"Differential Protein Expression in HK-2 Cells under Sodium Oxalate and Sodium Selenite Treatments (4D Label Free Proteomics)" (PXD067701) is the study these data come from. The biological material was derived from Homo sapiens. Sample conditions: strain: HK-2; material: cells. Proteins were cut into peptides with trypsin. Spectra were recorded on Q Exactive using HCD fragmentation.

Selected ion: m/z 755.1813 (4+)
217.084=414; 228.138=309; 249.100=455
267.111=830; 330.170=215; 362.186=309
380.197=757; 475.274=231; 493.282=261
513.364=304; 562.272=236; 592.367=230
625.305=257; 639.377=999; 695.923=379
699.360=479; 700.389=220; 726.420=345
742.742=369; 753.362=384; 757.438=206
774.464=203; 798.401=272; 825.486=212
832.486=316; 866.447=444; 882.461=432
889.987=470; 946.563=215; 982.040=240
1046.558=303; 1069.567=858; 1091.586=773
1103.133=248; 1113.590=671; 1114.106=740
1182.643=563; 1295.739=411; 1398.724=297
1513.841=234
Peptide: EHLLVSIPLLINHLQAESIVVHTYAAH - tentative, 60%
Marked peaks:
m/z 249.100: b2-H2O
m/z 267.111: b2
m/z 330.170: internal ESI
m/z 362.186: b3-H2O
m/z 380.197: b3
m/z 475.274: b4-H2O
m/z 493.282: b4
m/z 562.272: y5
m/z 742.742: y20+++
m/z 774.464: b7-H2O
m/z 798.401: y7
m/z 1113.590: y20++